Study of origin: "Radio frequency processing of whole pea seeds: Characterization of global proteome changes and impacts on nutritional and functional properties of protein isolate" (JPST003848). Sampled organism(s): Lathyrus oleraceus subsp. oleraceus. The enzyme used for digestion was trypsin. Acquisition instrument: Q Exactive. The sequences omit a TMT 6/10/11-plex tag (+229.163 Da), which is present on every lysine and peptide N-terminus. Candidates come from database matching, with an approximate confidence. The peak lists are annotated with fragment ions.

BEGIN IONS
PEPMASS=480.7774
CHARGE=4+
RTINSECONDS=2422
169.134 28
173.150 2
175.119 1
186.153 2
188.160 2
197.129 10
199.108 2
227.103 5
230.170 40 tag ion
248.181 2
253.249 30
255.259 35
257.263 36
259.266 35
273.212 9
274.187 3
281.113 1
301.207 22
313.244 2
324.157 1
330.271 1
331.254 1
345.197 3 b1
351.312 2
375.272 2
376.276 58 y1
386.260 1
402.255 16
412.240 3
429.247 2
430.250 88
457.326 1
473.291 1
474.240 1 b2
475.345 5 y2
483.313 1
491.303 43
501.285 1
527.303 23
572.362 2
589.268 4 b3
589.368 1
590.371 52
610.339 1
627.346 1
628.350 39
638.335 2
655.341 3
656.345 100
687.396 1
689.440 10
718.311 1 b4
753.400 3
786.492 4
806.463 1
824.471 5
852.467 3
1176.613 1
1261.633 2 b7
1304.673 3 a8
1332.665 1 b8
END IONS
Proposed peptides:
* N[+0.9840]EDEEKGAIVK (confidence 85%)
Molecular formula: C75[13C]12H145N16[15N]3O28; Share of listed intensity explained: 15%; Backbone bonds with an ion: 8 of 10; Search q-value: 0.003; Observed mass: 1919.080 Da; Order not fixed by the main ion series: E5-G7